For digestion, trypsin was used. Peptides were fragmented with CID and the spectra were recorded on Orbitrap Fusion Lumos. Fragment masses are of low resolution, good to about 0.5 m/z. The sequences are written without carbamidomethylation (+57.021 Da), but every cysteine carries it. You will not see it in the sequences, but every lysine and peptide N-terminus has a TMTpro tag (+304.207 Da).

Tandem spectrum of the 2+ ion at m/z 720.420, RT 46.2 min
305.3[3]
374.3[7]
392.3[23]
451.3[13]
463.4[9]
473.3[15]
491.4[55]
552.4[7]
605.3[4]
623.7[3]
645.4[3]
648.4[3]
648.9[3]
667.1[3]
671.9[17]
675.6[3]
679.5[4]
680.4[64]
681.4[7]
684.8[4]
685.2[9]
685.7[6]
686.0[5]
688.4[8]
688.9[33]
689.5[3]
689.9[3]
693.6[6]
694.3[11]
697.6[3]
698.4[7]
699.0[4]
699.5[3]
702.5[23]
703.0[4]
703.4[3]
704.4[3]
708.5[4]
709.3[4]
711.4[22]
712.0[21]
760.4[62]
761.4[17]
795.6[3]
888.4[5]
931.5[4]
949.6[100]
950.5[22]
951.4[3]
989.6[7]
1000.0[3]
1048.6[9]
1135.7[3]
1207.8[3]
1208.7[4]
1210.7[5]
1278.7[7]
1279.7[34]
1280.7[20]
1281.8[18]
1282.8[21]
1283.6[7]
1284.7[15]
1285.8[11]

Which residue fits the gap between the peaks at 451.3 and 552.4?
The residue matching the gap of 101.1 is threonine (T), residue mass 101.0.

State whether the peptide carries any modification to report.
Modifications to report: none.

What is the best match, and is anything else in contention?
SVPGDGATK (prob. 99%)

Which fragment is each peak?
392.3 → b1
451.3 → y1
463.4 → a2
473.3 → b2-H2O
491.4 → b2
552.4 → y2
645.4 → b4
680.4 → y4
681.4 → y4 M+1
711.4 → precursor-H2O^2+
760.4 → b5
761.4 → b5 M+1
795.6 → y5
888.4 → b7
931.5 → y7-H2O
949.6 → y7
950.5 → y7 M+1
989.6 → b8
1048.6 → y8

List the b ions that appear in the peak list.
b1, b2, b4, b5, b7 and b8.

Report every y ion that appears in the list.
y1, y2, y4, y5, y7 and y8.

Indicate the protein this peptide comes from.
Zinc finger CCCH domain-containing protein 7A (ZC3H7A, Q8IWR0), residues 187 to 195.

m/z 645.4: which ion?
m/z 645.4 represents b4, namely the first 4 residues (SVPG), charge 1+.